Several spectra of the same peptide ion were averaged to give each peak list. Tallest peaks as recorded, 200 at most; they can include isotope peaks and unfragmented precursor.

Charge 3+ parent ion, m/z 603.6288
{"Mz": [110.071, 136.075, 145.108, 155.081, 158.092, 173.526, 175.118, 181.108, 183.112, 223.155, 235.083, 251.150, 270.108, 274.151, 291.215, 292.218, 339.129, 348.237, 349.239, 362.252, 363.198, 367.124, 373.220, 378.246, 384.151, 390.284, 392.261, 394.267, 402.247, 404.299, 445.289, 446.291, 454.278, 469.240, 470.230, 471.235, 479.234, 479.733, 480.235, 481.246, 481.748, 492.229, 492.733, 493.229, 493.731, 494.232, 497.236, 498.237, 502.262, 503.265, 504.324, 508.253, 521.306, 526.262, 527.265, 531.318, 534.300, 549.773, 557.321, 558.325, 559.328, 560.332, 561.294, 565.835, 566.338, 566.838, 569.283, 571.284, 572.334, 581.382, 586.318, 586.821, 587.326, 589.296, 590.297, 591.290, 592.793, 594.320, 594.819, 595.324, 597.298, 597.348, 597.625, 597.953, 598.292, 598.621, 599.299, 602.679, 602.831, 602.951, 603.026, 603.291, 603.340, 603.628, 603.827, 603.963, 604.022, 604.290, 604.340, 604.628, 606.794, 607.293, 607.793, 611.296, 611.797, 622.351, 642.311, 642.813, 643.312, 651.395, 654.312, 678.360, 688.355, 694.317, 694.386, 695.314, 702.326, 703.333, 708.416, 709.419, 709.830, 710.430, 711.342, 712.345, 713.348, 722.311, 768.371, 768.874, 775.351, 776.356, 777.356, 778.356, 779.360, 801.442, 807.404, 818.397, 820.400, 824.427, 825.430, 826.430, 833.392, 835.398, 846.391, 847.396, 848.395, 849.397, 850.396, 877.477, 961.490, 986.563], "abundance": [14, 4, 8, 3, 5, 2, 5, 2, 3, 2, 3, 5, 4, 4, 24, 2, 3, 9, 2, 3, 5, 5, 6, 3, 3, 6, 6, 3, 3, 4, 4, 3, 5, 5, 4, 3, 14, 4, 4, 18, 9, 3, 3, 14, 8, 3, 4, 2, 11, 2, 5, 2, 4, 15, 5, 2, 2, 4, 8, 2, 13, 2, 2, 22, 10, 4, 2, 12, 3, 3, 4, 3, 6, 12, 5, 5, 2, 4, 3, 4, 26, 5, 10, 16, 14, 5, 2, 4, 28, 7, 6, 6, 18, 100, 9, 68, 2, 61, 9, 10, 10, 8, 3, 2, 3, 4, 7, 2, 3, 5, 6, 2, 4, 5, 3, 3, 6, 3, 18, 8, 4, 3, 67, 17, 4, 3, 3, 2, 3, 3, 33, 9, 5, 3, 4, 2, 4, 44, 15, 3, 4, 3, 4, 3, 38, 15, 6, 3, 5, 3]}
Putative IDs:
1. [iTRAQ4plex]-EVESMGAHLNAYSTR (99%)
Modified residues: an iTRAQ 4-plex tag on the N-terminus; Elemental formula: C73[13C]3H121N22[15N]O26S; Explained intensity: 65%; Backbone bonds with an ion: 12 of 14; Order taken from the database: M5-G6, S13-T14
Fragment annotation:
110.071	imm(H)
136.075	imm(Y)
145.108	intact tag
158.092	y1-NH3
175.118	y1
223.155	HL-CO internal
251.150	HL internal
274.151	b1
363.198	y3
373.220	b2
481.246	y8++
481.748	y8++ M+1
493.229	b8++
493.731	b8++ M+1
494.232	b8++ M+2
502.262	b3
503.265	b3 M+1
508.253	y4-H2O
526.262	y4
527.265	y4 M+1
549.773	b9++
561.294	a4
571.284	b4-H2O
589.296	b4
590.297	b4 M+1
597.298	y5
597.625	precursor-H2O+++
597.953	precursor-NH3+++
598.292	precursor-NH3+++ M+1
598.621	precursor-NH3+++ M+2
603.628	precursor+++
603.963	precursor+++ M+1
604.290	precursor+++ M+2
604.628	precursor+++ M+3
606.794	b10++
607.293	b10++ M+1
607.793	b10++ M+2
642.311	b11++
642.813	b11++ M+1
643.312	b11++ M+2
654.312	y12++
694.317	y6-NH3
695.314	y6-NH3 M+1
702.326	b5-H2O
703.333	b5-H2O M+1
709.830	y13-H2O++
711.342	y6
712.345	y6 M+1
713.348	y6 M+2
768.371	y14++
768.874	y14++ M+1
777.356	b6
778.356	b6 M+1
779.360	b6 M+2
807.404	y7-NH3
820.400	a7
824.427	y7
825.430	y7 M+1
826.430	y7 M+2
848.395	b7
849.397	b7 M+1
850.396	b7 M+2
961.490	y8

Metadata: organism=Plasmodium falciparum. Fragmentation | HCD.